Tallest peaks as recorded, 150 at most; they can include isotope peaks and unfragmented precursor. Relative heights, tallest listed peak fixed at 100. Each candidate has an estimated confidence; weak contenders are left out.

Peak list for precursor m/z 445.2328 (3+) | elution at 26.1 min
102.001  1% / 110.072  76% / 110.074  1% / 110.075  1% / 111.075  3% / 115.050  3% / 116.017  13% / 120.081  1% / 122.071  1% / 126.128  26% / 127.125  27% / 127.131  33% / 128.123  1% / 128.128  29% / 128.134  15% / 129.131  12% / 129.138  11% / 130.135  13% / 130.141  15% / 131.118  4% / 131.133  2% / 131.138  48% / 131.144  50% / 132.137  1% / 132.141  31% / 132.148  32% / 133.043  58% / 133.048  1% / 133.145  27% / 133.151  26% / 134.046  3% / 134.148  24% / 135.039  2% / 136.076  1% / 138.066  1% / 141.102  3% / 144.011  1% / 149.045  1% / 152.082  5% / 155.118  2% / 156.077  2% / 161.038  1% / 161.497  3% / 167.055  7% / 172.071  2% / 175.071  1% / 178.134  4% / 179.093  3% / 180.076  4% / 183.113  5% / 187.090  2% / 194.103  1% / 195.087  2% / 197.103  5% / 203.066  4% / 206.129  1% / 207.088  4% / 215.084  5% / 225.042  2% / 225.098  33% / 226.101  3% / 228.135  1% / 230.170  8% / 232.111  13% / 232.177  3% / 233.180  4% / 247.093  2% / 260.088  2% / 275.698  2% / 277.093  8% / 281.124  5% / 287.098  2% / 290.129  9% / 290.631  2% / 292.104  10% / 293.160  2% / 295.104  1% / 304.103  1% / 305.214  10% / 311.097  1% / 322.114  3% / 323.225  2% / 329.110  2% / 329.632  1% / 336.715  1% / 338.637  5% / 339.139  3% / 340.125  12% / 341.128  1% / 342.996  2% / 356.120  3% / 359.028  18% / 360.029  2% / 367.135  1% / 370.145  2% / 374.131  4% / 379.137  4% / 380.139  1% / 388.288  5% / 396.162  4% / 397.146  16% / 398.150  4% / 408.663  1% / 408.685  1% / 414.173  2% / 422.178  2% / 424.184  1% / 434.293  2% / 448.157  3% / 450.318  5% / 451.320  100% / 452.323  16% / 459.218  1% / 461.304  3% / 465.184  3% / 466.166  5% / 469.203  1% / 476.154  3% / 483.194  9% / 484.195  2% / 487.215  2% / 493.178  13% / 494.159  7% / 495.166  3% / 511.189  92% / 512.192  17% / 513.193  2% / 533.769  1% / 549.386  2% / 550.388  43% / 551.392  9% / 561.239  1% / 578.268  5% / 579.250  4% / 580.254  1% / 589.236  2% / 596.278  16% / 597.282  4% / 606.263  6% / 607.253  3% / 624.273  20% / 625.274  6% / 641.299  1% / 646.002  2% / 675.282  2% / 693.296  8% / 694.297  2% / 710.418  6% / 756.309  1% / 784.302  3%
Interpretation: HSDGNLC[Carbamidomethyl]VK[TMTpro] - confident, 99%
PTMs: carbamidomethylation on C7 and a TMTpro tag on K9
Theoretical neutral mass: 1332.6781 Da
Precursor mass error: -1.1 ppm
Explained intensity: 79%
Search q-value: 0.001
Taxon: Homo sapiens
Precursor neutral mass: 1332.677 Da
Order not shown by the fragments: H1-S2
Peaks accounted for:
- 110.07: imm. H
- 111.08: imm. H isotope
- 126.13: reporter ion
- 127.13: reporter ion
- 127.13: reporter ion
- 128.12: reporter ion
- 128.13: reporter ion
- 128.13: reporter ion
- 129.13: reporter ion
- 129.14: reporter ion
- 130.14: reporter ion
- 130.14: reporter ion
- 131.13: reporter ion
- 131.14: reporter ion
- 131.14: reporter ion
- 132.14: reporter ion
- 132.14: reporter ion
- 132.15: reporter ion
- 133.04: imm. C(cam)
- 133.15: reporter ion
- 133.15: reporter ion
- 134.15: reporter ion
- 172.07: internal GN
- 175.07: internal SD-CO
- 197.10: a2
- 203.07: internal SD
- 207.09: b2-H2O
- 225.10: b2
- 226.10: b2 isotope
- 228.14: internal NL
- 247.09: b5-H2O²⁺
- 260.09: internal SDG
- 275.70: y2²⁺
- 287.10: internal DGN
- 305.21: whole tag
- 322.11: b3-H2O
- 340.13: b3
- 341.13: b3 isotope
- 374.13: internal SDGN
- 379.14: b4-H2O
- 380.14: b4-H2O isotope
- 397.15: b4
- 398.15: b4 isotope
- 434.29: y1-NH3
- 451.32: y1
- 452.32: y1 isotope
- 483.19: a5
- 484.20: a5 isotope
- 493.18: b5-H2O
- 494.16: b5-NH3
- 495.17: b5-NH3 isotope
- 511.19: b5
- 512.19: b5 isotope
- 513.19: b5 2nd isotope
- 550.39: y2
- 551.39: y2 isotope
- 596.28: a6
- 597.28: a6 isotope
- 606.26: b6-H2O
- 607.25: b6-NH3
- 624.27: b6
- 625.27: b6 isotope
- 710.42: y3
- 756.31: a7
- 784.30: b7

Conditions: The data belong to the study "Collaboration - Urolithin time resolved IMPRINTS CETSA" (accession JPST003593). This sample is of Homo sapiens origin. HEK293 cells treated, heat-challenged (IMPRINTS-CETSA), soluble proteins digested, TMT16-labelled, pooled and fractionated offline; fractions analysed by LC-MS/MS on a Q Exactive. The proteins were cleaved with trypsin. The fragmentation method was HCD, and the measurements were made on Q Exactive.